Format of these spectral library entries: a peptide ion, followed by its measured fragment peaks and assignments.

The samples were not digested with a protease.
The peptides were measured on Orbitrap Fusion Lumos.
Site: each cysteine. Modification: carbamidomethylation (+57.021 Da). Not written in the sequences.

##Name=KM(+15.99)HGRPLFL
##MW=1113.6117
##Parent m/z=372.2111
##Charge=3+
mass/charge,I(rel),Ion
110.071,423,imm(H)
120.081,5205,imm(F)
129.054,309,
129.102,3628,
132.102,1586,y1
136.075,550,
183.149,718,
195.112,299,
199.010,975,
200.011,3100,
211.144,213,
217.021,244,
218.022,828,
226.154,868,
259.110,232,b2-NH3
279.169,250,y2
281.663,197,
292.997,250,
293.122,185,
293.998,1747,
305.148,261,b5-NH3++
313.661,231,b5++
340.705,246,
361.698,204,
396.268,297,
408.295,204,
423.269,494,
466.239,373,
533.329,1620,
543.340,373,
561.325,723,
567.287,1500,
571.332,184,
596.348,207,
599.332,174,
614.361,849,
616.365,659,
642.344,253,
644.360,413,
659.370,370,b6-CH4SO
680.377,973,
681.395,235,
702.428,177,y6
706.340,491,b6-NH3
708.400,467,
723.365,408,b6
727.433,1836,
744.460,2820,
755.434,850,
760.399,353,
763.435,680,
772.457,1664,b7-CH4SO
777.423,9999,
791.427,3562,
808.461,3938,a7
819.431,1356,b7-NH3
827.431,384,
836.452,2619,b7
874.501,597,
891.528,1467,
905.520,548,
919.523,600,b8-CH4SO
938.500,255,
955.525,1212,
//
Assignment confidence: 0.99

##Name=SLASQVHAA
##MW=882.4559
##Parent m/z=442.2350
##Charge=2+
mass/charge,I(rel),Ion
101.071,209,imm(Q)
104.070,103,
110.071,915,imm(H)
120.081,146,
122.081,178,
128.107,192,
136.076,215,
157.133,157,internal LA-CO
159.076,122,internal AS
161.092,306,y2
173.128,9999,a2
181.108,135,internal HA-CO
185.128,134,internal LA
189.086,158,
201.123,2467,b2
209.103,902,internal HA
216.097,193,internal SQ
237.134,345,internal VH
257.196,349,
269.124,203,internal ASQ-H2O
272.159,383,b3
280.140,145,y3-H2O
286.103,115,
287.134,381,internal ASQ
298.150,3095,y3
308.134,110,
308.171,158,internal VHA
315.166,124,internal SQV
340.196,189,
341.180,104,b4-H2O
348.166,102,
358.207,120,
365.192,113,internal QVH
377.192,120,
386.202,231,internal ASQV
397.218,672,y4
424.230,137,
452.224,588,internal SQVH
478.241,130,
495.265,1213,
505.250,108,
507.267,174,
508.252,205,y5-NH3
523.261,2351,
525.277,206,y5
529.308,130,
566.302,348,
576.284,306,
579.323,596,
594.298,1826,y6-H2O
612.308,1897,y6
643.352,105,
665.335,453,y7-H2O
666.324,203,y7-NH3
683.345,4604,y7
796.428,170,y8
953.503,128,
//
Assignment confidence: 0.99

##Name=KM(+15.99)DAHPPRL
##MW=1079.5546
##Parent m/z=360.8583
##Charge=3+
mass/charge,I(rel),Ion
110.071,3706,imm(H)
120.081,508,
129.102,524,
136.076,362,
167.117,142,internal PP-CO
175.119,330,
181.108,406,internal AH-CO
185.115,239,
192.077,177,
195.113,176,internal PP
209.103,494,internal AH
212.139,238,b2-CH4SO
221.139,171,
240.158,213,
254.160,313,internal PR
263.069,336,internal M(+15.99)D
270.107,170,
271.175,214,y2-NH3
272.171,864,
288.202,267,y2
296.155,152,
309.191,122,
310.140,256,
324.129,173,internal DAH
327.165,182,b3-CH4SO
331.113,128,
334.105,393,internal M(+15.99)DA
334.186,120,
351.213,672,internal PPR
352.196,223,
353.181,123,
363.720,158,
368.228,427,y3-NH3
369.223,2174,
374.137,438,b3-NH3
379.171,605,
381.175,340,
385.255,3474,y3
391.162,142,b3
398.202,424,b4-CH4SO
407.168,250,
417.178,220,
431.728,165,
434.206,116,a4
443.168,226,
445.174,442,b4-NH3
462.201,279,b4
465.280,653,y4-NH3
471.165,136,internal M(+15.99)DAH
473.259,179,
482.307,9999,y4
490.242,1310,
507.264,829,
517.213,148,
535.262,500,b5-CH4SO
554.238,1091,
571.264,1048,a5
599.259,114,b5
619.366,986,y5
690.400,287,y6
775.382,388,
805.430,402,y7
818.417,156,
888.465,846,y8-CH4SO
//
Assignment confidence: 0.99

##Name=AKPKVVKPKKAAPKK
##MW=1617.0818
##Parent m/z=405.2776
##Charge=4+
mass/charge,I(rel),Ion
110.071,240,
115.086,155,
129.102,9999,y1-H2O
130.085,446,y1-NH3
140.989,125,
147.112,474,y1
150.077,139,
152.951,159,
153.165,131,
155.117,135,
167.081,129,
174.992,1071,
185.942,142,
200.138,486,b2
202.680,162,
226.154,2268,
244.165,306,
250.999,993,
256.164,160,
266.943,1390,
271.176,290,internal KAA
278.871,154,
297.191,186,b3
325.222,489,internal PKV
326.946,1319,
326.968,283,
327.006,330,
327.076,1266,
327.945,280,
354.249,472,y3-H2O
367.231,269,
372.259,851,y3
384.543,207,
385.764,228,y7++
389.271,216,
399.250,191,
424.290,493,internal PKVV
425.286,198,b4
434.791,128,
443.296,299,y4
473.990,139,
478.982,202,
496.322,463,internal PKKAA
498.337,433,y9++
514.333,456,y5
524.855,323,
547.872,215,y10++
552.387,372,internal PKVVK
588.402,221,b11++
597.907,219,
624.422,296,
636.930,270,
642.428,522,y6
662.457,229,
666.949,234,
683.225,228,
706.361,1899,
721.473,253,
867.573,2178,y8
1020.739,340,
1193.802,1180,y11
1321.905,1047,y12
1418.951,1420,y13
1556.545,361,
//
Assignment confidence: 0.99

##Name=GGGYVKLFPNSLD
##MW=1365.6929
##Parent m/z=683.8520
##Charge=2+
mass/charge,I(rel),Ion
120.080,1163,imm(F)
129.102,1466,
136.075,2810,imm(Y)
142.086,844,
173.128,1564,internal SL-CO
182.080,628,
193.097,552,
199.179,317,
201.123,1240,internal SL
211.143,451,
212.102,1809,internal PN
233.164,327,internal LF-CO
247.128,1350,y2
261.159,436,internal LF
281.123,1726,internal PNS-H2O
299.134,1488,internal PNS
307.139,2468,a4
335.134,1046,b4
342.237,2110,
355.069,421,
359.027,418,
367.197,821,
389.254,325,internal KLF
394.206,441,
406.207,860,a5
429.087,959,
434.203,1551,b5
457.264,436,
523.923,341,
527.242,480,y5-H2O
545.255,3933,y5
551.786,503,b11-H2O++
552.287,1256,
562.294,359,b6
594.833,465,
657.366,743,b7-H2O
666.322,440,
669.367,675,
675.383,2563,b7
688.386,465,
692.322,632,y6
694.135,402,
752.292,371,
755.922,525,
765.576,492,
768.433,668,
794.450,671,a8
822.448,9999,b8
824.370,464,
828.247,724,
851.357,671,
860.422,637,
862.750,420,
934.504,1382,
989.759,452,
1023.951,431,
1032.575,460,y9
1033.559,1909,
1034.549,794,
1068.512,471,
1101.480,466,
1102.562,2445,b11-H2O
1120.578,6484,b11
1214.014,495,
//
Assignment confidence: 0.99

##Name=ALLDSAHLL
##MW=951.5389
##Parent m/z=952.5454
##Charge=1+
mass/charge,I(rel),Ion
110.071,4567,imm(H)
129.101,648,
136.075,768,
136.086,538,
149.046,423,
157.133,928,a2
185.128,1473,b2
209.103,1617,internal AH
223.155,1848,internal HL-CO
229.117,590,internal LD
243.133,521,
245.185,482,y2
251.149,4729,internal HL
253.189,419,
256.091,516,internal DSA-H2O
269.160,591,
274.101,453,internal DSA
278.123,454,internal SAH-H2O
296.134,1880,internal SAH
298.138,502,internal LDS-H2O
298.211,424,b3
316.149,648,internal LDS
322.187,1340,internal AHL
325.185,821,
342.201,673,internal LLD
364.232,576,y3-H2O
369.174,612,
382.243,5561,y3
383.167,444,
387.185,965,internal LDSA
390.249,392,
409.217,742,internal SAHL
411.160,1695,internal DSAH
413.237,1014,b4
438.268,724,
440.212,1577,
453.280,928,y4
458.224,1262,
482.259,505,b5-H2O
496.249,1026,
500.270,1059,b5
505.275,695,
524.244,1979,
525.300,518,
540.312,857,y5
543.312,961,a6
553.297,1393,b6-H2O
571.305,2340,b6
592.307,727,
595.281,924,
609.332,868,
637.328,1221,y6-H2O
645.330,455,
655.339,581,y6
662.359,497,
663.343,599,
680.370,8471,a7
690.354,1099,b7-H2O
708.365,9999,b7
750.414,470,y7-H2O
768.420,526,y7
793.456,2037,a8
821.449,3066,b8
934.532,731,precursor-H2O
//
Assignment confidence: 0.99